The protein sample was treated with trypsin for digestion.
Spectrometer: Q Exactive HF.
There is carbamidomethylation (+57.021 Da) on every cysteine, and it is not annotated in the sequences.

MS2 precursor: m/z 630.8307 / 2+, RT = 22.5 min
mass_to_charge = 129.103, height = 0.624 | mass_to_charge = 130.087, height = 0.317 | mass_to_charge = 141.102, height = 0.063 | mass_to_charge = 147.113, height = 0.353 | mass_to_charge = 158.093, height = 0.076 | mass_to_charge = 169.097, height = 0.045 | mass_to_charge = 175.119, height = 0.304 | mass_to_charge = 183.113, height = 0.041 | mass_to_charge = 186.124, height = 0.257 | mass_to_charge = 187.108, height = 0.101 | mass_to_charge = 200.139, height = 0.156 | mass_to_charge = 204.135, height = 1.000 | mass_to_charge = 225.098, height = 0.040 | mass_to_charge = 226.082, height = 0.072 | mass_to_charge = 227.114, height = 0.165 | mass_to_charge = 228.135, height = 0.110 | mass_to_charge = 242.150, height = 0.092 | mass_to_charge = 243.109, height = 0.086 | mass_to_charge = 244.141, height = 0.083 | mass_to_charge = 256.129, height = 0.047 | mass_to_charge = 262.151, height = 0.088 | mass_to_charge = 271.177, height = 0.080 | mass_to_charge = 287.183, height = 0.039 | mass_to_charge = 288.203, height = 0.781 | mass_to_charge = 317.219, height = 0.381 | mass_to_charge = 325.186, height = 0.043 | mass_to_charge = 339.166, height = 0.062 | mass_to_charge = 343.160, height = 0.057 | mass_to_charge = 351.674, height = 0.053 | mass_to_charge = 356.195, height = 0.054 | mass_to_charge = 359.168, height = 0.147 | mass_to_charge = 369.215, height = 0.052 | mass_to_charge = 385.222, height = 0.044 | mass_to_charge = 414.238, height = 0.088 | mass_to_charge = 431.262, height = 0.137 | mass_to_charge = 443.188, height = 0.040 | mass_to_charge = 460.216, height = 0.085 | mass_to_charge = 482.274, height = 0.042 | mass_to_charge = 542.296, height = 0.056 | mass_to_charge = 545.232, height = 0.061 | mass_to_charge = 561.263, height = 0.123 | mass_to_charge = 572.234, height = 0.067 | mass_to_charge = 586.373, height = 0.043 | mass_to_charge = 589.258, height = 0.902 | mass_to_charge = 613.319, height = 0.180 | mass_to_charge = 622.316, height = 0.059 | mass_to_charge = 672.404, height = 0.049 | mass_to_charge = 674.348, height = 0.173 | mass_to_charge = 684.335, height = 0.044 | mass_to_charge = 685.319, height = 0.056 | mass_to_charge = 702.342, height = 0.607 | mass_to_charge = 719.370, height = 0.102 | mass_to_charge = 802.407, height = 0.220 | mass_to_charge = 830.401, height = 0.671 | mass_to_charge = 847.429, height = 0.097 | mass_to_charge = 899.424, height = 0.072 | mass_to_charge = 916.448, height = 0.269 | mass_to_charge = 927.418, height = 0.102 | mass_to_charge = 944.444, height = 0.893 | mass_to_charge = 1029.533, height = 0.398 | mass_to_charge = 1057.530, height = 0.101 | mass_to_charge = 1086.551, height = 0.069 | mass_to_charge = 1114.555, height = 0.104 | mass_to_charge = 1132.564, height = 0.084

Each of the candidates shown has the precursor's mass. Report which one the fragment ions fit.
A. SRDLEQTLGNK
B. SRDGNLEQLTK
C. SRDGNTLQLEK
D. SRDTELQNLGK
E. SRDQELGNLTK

D

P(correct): 99%
Peak identities: [(129.103, "y1-H2O"), (130.087, "y1-NH3"), (147.113, "y1"), (186.124, "y2-H2O"), (187.108, "y2-NH3"), (200.139, "internal NL-CO"), (204.135, "y2"), (227.114, "b2-NH3"), (228.135, "internal NL"), (242.150, "internal LQ"), (243.109, "internal QN"), (244.141, "b2"), (317.219, "y3"), (343.160, "b6-NH3++"), (351.674, "b6++"), (356.195, "internal LQN"), (359.168, "b3"), (414.238, "y4-NH3"), (431.262, "y4"), (443.188, "b4-NH3"), (460.216, "b4"), (542.296, "y5-NH3"), (561.263, "a5"), (572.234, "b5-NH3"), (589.258, "b5"), (622.316, "parent-NH3++"), (672.404, "y6"), (674.348, "a6"), (684.335, "b6-H2O"), (685.319, "b6-NH3"), (702.342, "b6"), (802.407, "a7"), (830.401, "b7"), (916.448, "a8"), (927.418, "b8-NH3"), (944.444, "b8"), (1029.533, "a9"), (1057.530, "b9"), (1086.551, "a10"), (1114.555, "b10")]